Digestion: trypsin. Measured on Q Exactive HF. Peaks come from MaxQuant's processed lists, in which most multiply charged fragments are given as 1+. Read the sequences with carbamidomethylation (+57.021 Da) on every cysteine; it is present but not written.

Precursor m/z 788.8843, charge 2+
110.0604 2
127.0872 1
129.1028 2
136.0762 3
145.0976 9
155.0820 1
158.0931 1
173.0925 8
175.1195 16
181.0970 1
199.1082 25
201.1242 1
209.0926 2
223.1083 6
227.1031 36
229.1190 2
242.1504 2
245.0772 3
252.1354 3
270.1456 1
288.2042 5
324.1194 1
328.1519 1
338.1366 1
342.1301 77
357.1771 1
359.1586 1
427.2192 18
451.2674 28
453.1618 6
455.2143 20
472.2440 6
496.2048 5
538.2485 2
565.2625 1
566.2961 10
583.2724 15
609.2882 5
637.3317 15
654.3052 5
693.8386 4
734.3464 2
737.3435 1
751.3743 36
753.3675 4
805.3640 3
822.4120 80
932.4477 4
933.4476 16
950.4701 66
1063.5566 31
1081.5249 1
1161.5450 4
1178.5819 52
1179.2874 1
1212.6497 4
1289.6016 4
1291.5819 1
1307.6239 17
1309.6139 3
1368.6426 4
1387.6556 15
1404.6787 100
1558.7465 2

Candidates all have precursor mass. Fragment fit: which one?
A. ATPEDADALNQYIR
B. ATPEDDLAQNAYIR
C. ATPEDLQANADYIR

Option C, ATPEDLQANADYIR.

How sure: 99%
Assignments: 1404.6787 y12, 822.4120 y7, 342.1301 internal PED, 950.4701 y8, 1178.5819 y10, 751.3743 y6, 227.1031 internal PE, 1063.5566 y9, 451.2674 y3, 199.1082 internal TP, 455.2143 internal PEDL, 1307.6239 y11, 933.4476 y8-NH3, 175.1195 y1, 583.2724 internal PEDLQ, 637.3317 y5, 1387.6556 y12-NH3, 566.2961 y4, 145.0976 a2, 173.0925 b2, 288.2042 y2, 609.2882 b6-H2O, 496.2048 b5-H2O, 753.3675 y13²⁺, 693.8386 y12-H2O²⁺, 136.0762 immonium Y, 252.1354 b3-H2O, 245.0772 internal ED, 242.1504 a3, 209.0926 internal PE-H2O, 229.1190 internal DL, 734.3464 y6-NH3, 181.0970 internal TP-H2O, 270.1456 b3, 324.1194 internal PED-H2O, 328.1519 internal TPE, 357.1771 internal DLQ, 737.3435 b7-H2O, 201.1242 internal DL-CO, 155.0820 b2-H2O, 158.0931 y1-NH3